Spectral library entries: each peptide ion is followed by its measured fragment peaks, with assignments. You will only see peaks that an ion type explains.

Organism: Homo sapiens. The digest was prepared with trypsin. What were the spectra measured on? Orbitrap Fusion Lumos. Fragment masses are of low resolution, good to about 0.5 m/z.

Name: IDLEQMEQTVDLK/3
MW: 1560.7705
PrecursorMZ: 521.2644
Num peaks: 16
129.12 70 y1-H2O
147.13 33 y1
201.10 24 a2
211.18 6 b2-H2O
229.11 27 b2
242.17 9 y2-H2O
260.17 35 y2
375.25 11 y3
417.01 12 y7(2+)
453.27 5 b4-H2O
546.30 6 y9(2+)
599.32 26 b5
667.48 50 y11(2+)
703.54 100 y6
704.42 19 y6 isotope
725.01 96 y12(2+)
Confidence in the match: 98%

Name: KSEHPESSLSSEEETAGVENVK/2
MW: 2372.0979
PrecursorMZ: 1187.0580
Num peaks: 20
246.09 9 y2
360.32 28 y3
454.33 11 a4
482.25 100 b4
483.35 14 b4 isotope
562.33 9 b5-NH3
716.50 14 y7
817.43 18 y8
833.44 13 y16(2+)
946.51 16 y9
995.47 18 b9
1015.12 25 y19(2+)
1064.57 40 b20(2+) or b10-H2O
1075.64 10 y10
1114.24 45 b21(2+) or y21-H2O(2+)
1169.46 48 b11
1178.26 75 p-H2O(2+)
1204.50 16 y11
1378.69 15 y13
1491.81 11 y14
Confidence in the match: 99%

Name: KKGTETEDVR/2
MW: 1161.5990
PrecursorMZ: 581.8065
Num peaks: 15
175.18 11 y1
257.20 9 b2
274.23 100 y2
518.01 59 y9(2+)
544.24 10 b5
572.58 39 p-H2O(2+)
748.42 7 y6
871.35 8 b8-H2O
872.41 9 b8-NH3
889.43 60 b8
890.47 23 b8 isotope
906.44 60 y8
907.44 30 y8 isotope
1034.63 15 y9
1035.50 11 y9 isotope
Confidence in the match: 99%